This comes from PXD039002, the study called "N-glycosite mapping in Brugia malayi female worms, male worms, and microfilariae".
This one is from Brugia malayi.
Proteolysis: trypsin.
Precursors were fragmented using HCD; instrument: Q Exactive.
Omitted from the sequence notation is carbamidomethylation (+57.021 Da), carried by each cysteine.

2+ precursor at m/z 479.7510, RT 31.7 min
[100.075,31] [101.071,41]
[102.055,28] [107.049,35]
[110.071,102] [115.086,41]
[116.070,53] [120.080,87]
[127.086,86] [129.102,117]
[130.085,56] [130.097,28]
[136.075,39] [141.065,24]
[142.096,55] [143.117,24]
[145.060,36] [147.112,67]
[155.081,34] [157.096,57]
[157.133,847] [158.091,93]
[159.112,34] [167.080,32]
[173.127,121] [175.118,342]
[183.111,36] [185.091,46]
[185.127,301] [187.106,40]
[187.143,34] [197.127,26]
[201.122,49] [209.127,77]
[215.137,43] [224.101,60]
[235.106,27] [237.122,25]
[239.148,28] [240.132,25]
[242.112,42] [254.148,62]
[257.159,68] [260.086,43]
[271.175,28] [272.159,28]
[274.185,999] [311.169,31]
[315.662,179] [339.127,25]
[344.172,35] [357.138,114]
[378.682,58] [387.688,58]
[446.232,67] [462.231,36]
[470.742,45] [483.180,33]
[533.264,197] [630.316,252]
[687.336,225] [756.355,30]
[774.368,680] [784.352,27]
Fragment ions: 127.086 (GP-CO internal), 145.060 (SG internal), 155.081 (GP internal), 157.096 (PS-CO internal), 157.133 (a2), 158.091 (y1-NH3), 167.080 (PS-H2O internal), 173.127 (LS-CO internal), 175.118 (y1), 183.111 (LS-H2O internal), 185.091 (PS internal), 185.127 (b2), 201.122 (LS internal), 224.101 (SGP-H2O internal), 242.112 (SGP internal), 254.148 (b3-H2O), 257.159 (y2-NH3), 260.086 (SGD internal), 272.159 (b3), 274.185 (y2), 311.169 (b4-H2O), 315.662 (y6^2), 344.172 (y7^2), 357.138 (PSGD internal), 378.682 (y8-H2O^2), 387.688 (y8^2), 446.232 (y4), 470.742 (p-H2O^2), 533.264 (y5), 630.316 (y6), 687.336 (y7), 756.355 (y8-H2O), 774.368 (y8)
Top hit: ALSGPSGDVR
Confidence in the match: 0.99
Molecular formula: C39H67N13O15
Error: -0.5 ppm
Intensity explained: 80%
Bonds covered: 7 of 9
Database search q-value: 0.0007
Measured neutral mass: 957.487 Da
Order taken from the database: A1-L2, G7-D8